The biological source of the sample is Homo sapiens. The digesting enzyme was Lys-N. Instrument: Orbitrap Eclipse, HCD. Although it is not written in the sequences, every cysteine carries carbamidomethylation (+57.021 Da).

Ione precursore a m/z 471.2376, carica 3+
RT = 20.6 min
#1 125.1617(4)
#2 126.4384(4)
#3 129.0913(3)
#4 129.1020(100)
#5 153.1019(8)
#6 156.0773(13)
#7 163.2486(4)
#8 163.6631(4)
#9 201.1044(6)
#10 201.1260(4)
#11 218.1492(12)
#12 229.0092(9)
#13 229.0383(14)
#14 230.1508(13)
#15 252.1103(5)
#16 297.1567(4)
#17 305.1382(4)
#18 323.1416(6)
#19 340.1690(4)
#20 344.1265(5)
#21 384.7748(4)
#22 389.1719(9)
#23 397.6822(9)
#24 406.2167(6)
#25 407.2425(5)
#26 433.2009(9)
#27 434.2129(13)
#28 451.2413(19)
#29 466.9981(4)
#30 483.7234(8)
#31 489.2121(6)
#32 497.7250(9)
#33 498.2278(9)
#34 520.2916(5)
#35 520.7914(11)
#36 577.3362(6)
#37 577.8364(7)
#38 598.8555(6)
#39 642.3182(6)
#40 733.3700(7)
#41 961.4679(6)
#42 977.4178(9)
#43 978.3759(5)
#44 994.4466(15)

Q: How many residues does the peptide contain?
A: It has 13 residues.

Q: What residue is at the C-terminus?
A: Alanine (A)

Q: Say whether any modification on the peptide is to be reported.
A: None to report.

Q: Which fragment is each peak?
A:
  218.1492 y2 +KA
  733.3700 y7
  961.4679 y9 +PM
  642.3182 y12 2+ +ANH
  451.2413 b4
  340.1690 b6 2+ +PM
  397.6822 b7 2+ +D
  433.2009 b8 2+ +A
  994.4466 b9 +E
  497.7250 b9 2+
  201.1260 y2-NH3
  297.1567 b3-NH3
  434.2129 b4-NH3
  389.1719 b7-NH3 2+
  977.4178 b9-NH3
  489.2121 b9-NH3 2+
  344.1265 internal-PMD
  498.2278 b9 2+ isotope

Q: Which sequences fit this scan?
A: KANHPMDAEVTKA
Estimated probability: 99%

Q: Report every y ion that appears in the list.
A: y2, y7, y9 and y12.

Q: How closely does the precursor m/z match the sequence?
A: A theoretical m/z of 471.2381 puts the error at -1.1 ppm.

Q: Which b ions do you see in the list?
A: b4, b6, b7, b8 and b9.

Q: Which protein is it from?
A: AP-2 complex subunit alpha-1 (AP2A1, O95782), residues 894 to 906.